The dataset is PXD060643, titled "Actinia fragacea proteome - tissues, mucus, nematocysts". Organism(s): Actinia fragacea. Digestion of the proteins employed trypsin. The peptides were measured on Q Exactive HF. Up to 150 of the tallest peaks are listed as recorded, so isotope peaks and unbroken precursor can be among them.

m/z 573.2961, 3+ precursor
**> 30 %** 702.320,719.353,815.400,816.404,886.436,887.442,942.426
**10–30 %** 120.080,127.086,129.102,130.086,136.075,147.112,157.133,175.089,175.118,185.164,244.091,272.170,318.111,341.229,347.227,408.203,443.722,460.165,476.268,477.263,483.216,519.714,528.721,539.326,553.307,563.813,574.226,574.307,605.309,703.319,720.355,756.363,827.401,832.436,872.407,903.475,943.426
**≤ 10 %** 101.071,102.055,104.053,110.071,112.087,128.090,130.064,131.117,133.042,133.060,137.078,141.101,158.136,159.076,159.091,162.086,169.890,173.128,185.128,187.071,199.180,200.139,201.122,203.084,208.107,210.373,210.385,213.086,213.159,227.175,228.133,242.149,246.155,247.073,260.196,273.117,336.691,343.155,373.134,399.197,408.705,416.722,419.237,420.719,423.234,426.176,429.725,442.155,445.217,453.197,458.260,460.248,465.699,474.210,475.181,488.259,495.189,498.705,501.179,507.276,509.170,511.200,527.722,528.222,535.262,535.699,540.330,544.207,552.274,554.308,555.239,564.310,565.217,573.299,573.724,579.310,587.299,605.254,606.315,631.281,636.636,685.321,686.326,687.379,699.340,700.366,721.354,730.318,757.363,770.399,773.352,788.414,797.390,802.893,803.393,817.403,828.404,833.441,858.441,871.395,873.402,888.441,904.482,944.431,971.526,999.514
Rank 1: IARPDFN(+0.98)AINEESLK (prob. 99%)
Monoisotopic mass: 1716.8683 Da | Matched intensity: 54% | Bonds covered: 12 of 14 | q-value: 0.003 | Protein match: Uncharacterized protein LOC116297104 (LOC116297104, A0A6P8HXM1) | Measured neutral mass: 1716.866 Da
Assignments: 147.112 -> y(1), 260.196 -> y(2), 347.227 -> y(3), 476.268 -> y(4), 605.309 -> y(5), 719.353 -> y(6), 832.436 -> y(7), 416.722 -> y(7)++, 903.475 -> y(8), 802.893 -> y(14)++, 185.128 -> b(2), 341.229 -> b(3), 553.307 -> b(5), 815.400 -> b(7), 408.203 -> b(7)++, 886.436 -> b(8), 443.722 -> b(8)++, 999.514 -> b(9), 686.326 -> b(12)++, 129.102 -> y(1)-H2O, 130.086 -> y(1)-NH3, 458.260 -> y(4)-H2O, 587.299 -> y(5)-H2O, 702.320 -> y(6)-NH3, 797.390 -> b(7)-H2O, 399.197 -> b(7)-H2O++, 157.133 -> a(2), 858.441 -> a(8), 971.526 -> a(9), 159.076 -> internal-N(+0.98)A-CO, 173.128 -> internal-SL-CO, 187.071 -> internal-N(+0.98)A, 200.139 -> internal-IN-CO, 201.122 -> internal-SL, 213.086 -> internal-PD, 228.133 -> internal-IN, 244.091 -> internal-NE, 373.134 -> internal-NEE, 460.165 -> internal-NEES, 475.181 -> internal-PDFN(+0.98), 102.055 -> immonium E, 112.087 -> immonium R-NH3, 120.080 -> immonium F, 158.136 -> a(2) 13C, 408.705 -> b(7)++ 13C, 554.308 -> b(5) 13C, 606.315 -> y(5) 13C, 703.319 -> y(6)-NH3 13C, 720.355 -> y(6) 13C, 721.354 -> y(6) 13C2, 803.393 -> y(14)++ 13C, 816.404 -> b(7) 13C, 817.403 -> b(7) 13C2, 833.441 -> y(7) 13C, 887.442 -> b(8) 13C, 888.441 -> b(8) 13C2, 904.482 -> y(8) 13C